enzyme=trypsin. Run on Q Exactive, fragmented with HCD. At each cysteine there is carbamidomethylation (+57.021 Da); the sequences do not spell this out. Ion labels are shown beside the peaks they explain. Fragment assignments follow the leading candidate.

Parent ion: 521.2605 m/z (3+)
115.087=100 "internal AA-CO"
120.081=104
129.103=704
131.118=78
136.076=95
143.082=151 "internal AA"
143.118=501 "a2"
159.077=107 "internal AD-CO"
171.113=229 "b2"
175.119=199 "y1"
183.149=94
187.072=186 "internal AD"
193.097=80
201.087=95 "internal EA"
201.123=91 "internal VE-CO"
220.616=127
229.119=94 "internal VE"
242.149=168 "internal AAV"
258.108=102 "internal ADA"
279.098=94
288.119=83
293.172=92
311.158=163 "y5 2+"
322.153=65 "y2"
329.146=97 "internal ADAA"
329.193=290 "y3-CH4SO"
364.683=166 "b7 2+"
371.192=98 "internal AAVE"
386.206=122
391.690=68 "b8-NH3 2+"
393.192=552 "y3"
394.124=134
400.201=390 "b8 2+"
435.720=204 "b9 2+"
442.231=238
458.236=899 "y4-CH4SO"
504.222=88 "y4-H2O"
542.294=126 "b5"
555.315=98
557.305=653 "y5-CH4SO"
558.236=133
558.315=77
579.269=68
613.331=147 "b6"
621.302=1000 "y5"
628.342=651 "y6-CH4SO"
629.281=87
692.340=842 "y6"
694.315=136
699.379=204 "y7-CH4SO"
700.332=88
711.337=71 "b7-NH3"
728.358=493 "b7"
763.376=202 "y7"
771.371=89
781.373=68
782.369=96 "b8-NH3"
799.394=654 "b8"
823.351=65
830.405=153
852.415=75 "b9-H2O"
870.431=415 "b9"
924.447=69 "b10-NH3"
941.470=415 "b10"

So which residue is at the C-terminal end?
Arginine, i.e. R.

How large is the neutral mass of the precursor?
The neutral mass is 1560.760 Da, from (m/z − 1.00728) × 3.

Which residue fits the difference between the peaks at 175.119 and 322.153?
Here the gap is 147.034, a match for methionine (M) with oxidation with its residue mass of 147.035.

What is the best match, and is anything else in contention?
GLKNEADAAAVEAM(ox)R (secure)

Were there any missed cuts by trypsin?
missed=1; after K3.